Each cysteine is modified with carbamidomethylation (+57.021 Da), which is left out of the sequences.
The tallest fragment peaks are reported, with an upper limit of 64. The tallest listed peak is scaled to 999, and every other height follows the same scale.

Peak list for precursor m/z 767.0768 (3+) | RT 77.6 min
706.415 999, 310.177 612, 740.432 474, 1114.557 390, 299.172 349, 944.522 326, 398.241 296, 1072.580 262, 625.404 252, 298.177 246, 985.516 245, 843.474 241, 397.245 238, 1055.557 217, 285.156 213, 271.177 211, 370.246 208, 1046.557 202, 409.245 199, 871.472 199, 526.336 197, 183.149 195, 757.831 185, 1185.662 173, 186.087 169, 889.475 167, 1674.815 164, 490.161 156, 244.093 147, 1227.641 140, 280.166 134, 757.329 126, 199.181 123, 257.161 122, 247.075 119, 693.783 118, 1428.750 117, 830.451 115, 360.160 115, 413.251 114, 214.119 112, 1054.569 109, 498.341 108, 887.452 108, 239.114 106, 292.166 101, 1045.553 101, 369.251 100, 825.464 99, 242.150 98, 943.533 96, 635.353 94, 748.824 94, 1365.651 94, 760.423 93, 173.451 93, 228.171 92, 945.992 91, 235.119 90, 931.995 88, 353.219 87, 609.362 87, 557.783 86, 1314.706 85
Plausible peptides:
1. KVGGALVDMNEIQTHPTVVYK (0.99)
Molecular formula: C102H167N27O31S
Calculated monoisotopic mass: 2298.2042 Da
Precursor error: +1.9 ppm
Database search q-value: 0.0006
From protein: Urocanate reductase (HMPREF0397_1462, D5RE27)
Protein's organism: Fusobacterium nucleatum
Precursor neutral mass: 2298.209 Da
Termini: one end was not made by the enzyme
Order taken from the database: K1-V2, G3-A5, T17-V18, Y20-K21
Interpreted peaks: 310.177 = y2; 409.245 = y3; 609.362 = y5; 706.415 = y6; 843.474 = y7; 944.522 = y8; 1072.580 = y9; 1185.662 = y10; 1314.706 = y11; 1428.750 = y12; 1674.815 = y14; 887.452 = y15^2; 228.171 = b2; 413.251 = b5; 526.336 = b6; 625.404 = b7; 740.432 = b8; 871.472 = b9; 985.516 = b10; 1114.557 = b11; 557.783 = b11^2; 1227.641 = b12; 945.992 = b18^2; 292.166 = y2-H2O; 825.464 = y7-H2O; 1054.569 = y9-H2O; 1055.557 = y9-NH3; 498.341 = a6; 186.087 = int GGA; 214.119 = int VGG; 235.119 = int HP; 239.114 = int TH; 242.150 = int IQ; 244.093 = int NE; 247.075 = int DM; 280.166 = int PTV-H2O; 285.156 = int VGGA; 298.177 = int PTV; 299.172 = int GGAL; 397.245 = int PTVV; 490.161 = int DMNE

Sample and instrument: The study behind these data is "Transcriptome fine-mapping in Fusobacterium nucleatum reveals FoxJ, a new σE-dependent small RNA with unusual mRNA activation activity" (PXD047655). The sample is from Fusobacterium nucleatum subsp. nucleatum ATCC 23726. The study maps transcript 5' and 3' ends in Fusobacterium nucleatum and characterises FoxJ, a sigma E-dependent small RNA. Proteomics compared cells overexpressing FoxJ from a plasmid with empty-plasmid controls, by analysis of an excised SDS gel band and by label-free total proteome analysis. Experimental condition: strain: ATCC 23726; material: cells; genome: NZ_CP028109.1. Proteolytic enzyme: trypsin. Tandem mass spectra were obtained on Orbitrap Fusion by means of HCD fragmentation.